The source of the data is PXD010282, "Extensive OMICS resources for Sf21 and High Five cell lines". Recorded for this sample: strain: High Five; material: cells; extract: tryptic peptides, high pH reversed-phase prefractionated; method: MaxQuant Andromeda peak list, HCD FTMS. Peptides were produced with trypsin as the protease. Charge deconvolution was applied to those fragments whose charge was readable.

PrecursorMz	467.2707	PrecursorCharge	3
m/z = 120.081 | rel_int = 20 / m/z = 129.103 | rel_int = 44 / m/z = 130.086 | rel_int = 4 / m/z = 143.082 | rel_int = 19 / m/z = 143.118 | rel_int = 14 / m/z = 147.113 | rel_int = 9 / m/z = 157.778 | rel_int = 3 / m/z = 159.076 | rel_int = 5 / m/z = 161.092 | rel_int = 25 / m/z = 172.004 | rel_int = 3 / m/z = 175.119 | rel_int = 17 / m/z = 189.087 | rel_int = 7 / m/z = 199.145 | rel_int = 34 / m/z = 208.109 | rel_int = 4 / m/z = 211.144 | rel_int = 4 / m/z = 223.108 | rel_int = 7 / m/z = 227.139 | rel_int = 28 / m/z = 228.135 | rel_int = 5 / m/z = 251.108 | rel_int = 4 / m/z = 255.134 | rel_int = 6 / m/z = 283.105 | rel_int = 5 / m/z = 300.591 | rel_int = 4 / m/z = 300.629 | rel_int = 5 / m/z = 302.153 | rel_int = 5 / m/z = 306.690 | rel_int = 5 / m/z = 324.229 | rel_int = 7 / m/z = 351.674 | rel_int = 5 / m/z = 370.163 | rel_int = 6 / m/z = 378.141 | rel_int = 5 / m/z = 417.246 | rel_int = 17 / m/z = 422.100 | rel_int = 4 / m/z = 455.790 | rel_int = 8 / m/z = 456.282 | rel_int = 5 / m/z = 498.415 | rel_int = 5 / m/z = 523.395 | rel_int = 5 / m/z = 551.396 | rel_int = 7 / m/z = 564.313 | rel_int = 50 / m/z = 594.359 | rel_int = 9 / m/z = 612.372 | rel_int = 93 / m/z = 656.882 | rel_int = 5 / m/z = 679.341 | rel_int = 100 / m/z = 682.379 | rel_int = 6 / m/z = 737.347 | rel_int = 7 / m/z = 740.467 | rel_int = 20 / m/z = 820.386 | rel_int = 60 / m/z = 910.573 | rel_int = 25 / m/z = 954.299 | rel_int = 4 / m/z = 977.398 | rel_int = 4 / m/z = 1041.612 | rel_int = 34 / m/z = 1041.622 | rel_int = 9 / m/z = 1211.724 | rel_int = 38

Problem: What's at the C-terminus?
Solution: K, lysine.

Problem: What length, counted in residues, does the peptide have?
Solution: Residue count: 14.

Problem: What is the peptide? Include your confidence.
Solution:
- STGIMGLKPPTGLK 0.99

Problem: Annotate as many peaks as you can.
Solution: 612.372 = y6; 129.103 = y1-H2O; 1211.724 = y12; 1041.612 = y10; 161.092 = a2; 910.573 = y9; 740.467 = y7; 594.359 = y6-H2O; 147.113 = y1; 455.790 = y9^2; 189.087 = b2; 656.882 = y13^2; 302.153 = int GIM; 306.690 = y6^2; 130.086 = y1-NH3

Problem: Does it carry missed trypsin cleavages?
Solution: None.

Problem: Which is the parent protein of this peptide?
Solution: Uncharacterized protein LOC113501095 isoform X1 (LOC113501095, A0A7E5WB21, Trichoplusia ni), residues 12 to 25.